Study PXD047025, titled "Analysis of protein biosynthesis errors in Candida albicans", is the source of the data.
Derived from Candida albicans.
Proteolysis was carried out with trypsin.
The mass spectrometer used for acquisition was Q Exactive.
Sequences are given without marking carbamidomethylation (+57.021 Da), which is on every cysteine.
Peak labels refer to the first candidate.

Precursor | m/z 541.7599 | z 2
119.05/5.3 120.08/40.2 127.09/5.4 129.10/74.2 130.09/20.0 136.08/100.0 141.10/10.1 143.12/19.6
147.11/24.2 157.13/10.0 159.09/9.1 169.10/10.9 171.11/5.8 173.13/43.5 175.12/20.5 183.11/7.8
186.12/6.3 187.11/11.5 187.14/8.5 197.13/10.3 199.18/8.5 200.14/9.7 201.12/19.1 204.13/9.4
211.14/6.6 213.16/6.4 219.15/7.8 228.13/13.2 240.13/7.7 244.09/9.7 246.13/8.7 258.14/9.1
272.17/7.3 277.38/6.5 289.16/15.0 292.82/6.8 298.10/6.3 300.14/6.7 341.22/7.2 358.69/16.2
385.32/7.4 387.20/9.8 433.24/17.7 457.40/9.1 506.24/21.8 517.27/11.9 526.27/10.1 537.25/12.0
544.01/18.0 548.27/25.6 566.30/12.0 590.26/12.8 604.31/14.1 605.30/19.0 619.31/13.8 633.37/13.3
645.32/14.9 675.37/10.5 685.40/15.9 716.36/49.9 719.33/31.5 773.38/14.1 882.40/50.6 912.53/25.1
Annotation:
175.12  y1+
289.16  y2+
517.27  y4+
604.31  y5+
719.33  y6+
882.40  y7+
201.12  b2+
183.11  b2-H2O+
173.13  a2+
136.08  Imm-Y
Proposed peptide: SLYDSLDNR (secure)
Mods: none
Chemical formula: C45H71N13O18
Bond coverage: 6 of 8
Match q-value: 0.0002
Stretches of unproven order: S1-L2, L6-D7